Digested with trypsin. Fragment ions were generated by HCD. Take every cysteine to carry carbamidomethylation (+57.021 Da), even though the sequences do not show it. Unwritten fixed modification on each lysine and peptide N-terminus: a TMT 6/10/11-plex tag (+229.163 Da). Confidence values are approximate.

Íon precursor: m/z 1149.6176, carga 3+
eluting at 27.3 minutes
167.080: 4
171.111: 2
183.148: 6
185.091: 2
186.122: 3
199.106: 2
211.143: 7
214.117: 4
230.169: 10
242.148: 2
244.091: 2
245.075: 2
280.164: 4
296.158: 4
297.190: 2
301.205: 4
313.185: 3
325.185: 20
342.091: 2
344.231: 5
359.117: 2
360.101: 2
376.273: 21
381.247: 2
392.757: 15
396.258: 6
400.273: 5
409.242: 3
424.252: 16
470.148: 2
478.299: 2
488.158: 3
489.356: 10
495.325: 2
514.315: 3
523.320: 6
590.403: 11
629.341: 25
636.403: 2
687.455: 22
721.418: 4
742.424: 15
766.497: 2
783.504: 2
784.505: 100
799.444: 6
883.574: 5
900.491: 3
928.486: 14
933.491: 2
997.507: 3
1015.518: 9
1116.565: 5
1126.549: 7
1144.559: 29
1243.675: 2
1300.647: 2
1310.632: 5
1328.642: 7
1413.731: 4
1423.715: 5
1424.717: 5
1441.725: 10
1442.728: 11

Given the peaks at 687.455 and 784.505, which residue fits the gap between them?
Here the gap is 97.050, a match for proline (P) with its residue mass of 97.053.

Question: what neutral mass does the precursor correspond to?
3445.831 Da, i.e. (m/z − 1.00728) × 3.

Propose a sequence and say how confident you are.
AVNDIGESEPSLPLNVVIQDDEVPPTIK (99%)

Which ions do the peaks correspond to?
ion	m/z
internal PS-H2O	167.080
internal IG	171.111
internal LP-CO	183.148
internal PS	185.091
internal VN-CO	186.122
internal PT	199.106
internal LP	211.143
internal VN	214.117
whole tag	230.169
internal IQ	242.148
internal QD	244.091
internal DE	245.075
internal PPT	296.158
b1	301.205
internal NVV	313.185
internal PLN	325.185
internal DDE-H2O	342.091
y4^2+	344.231
internal QDD	359.117
internal DDE	360.101
y1	376.273
y5^2+	392.757
b2	400.273
internal PPTI	409.242
internal PLNV	424.252
internal QDDE	488.158
y2	489.356
b3	514.315
internal PLNVV	523.320
y3	590.403
b4	629.341
internal PLNVVI	636.403
y4	687.455
b5	742.424
y5-H2O	766.497
y5	784.505
b6	799.444
y6	883.574
a7	900.491
b7	928.486
b8-H2O	997.507
b8	1015.518
a9	1116.565
b9-H2O	1126.549
b9	1144.559
a11	1300.647
b11-H2O	1310.632
b11	1328.642
a12	1413.731
b12-H2O	1423.715
b12-H2O iso1	1424.717
b12	1441.725
b12 iso1	1442.728